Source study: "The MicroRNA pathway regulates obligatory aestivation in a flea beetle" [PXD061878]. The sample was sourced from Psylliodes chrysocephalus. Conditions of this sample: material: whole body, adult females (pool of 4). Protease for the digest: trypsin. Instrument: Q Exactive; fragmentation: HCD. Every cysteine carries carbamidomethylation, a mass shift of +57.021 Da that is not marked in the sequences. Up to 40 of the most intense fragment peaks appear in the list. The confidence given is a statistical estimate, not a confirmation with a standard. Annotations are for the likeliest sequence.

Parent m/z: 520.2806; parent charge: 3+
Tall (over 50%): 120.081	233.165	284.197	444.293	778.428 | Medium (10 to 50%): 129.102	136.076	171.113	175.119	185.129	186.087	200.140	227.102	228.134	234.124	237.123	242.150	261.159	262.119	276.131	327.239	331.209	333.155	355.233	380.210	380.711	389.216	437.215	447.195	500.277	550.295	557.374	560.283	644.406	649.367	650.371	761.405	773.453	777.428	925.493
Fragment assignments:
- immonium F, 120.081
- y1, 175.119
- a2, 234.124
- b2, 262.119
- internal-IIG, 284.197
- y3, 331.209
- b3, 333.155
- y4, 444.293
- b4, 447.195
- y9++, 500.277
- y5, 557.374
- b5, 560.283
- y6, 644.406
- y7, 773.453
Suggested sequence: NFANIPEESIIGVR
Posterior probability: 99%
Chemical formula: C69H111N19O22
Monoisotopic mass: 1557.8151 Da
Precursor error: +3.1 ppm
Backbone bonds with an ion: 10 of 13
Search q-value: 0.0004
From protein: NodB homology domain-containing protein (PSYICH_LOCUS74, A0A9P0CCV0)
Taxon: Psylliodes chrysocephalus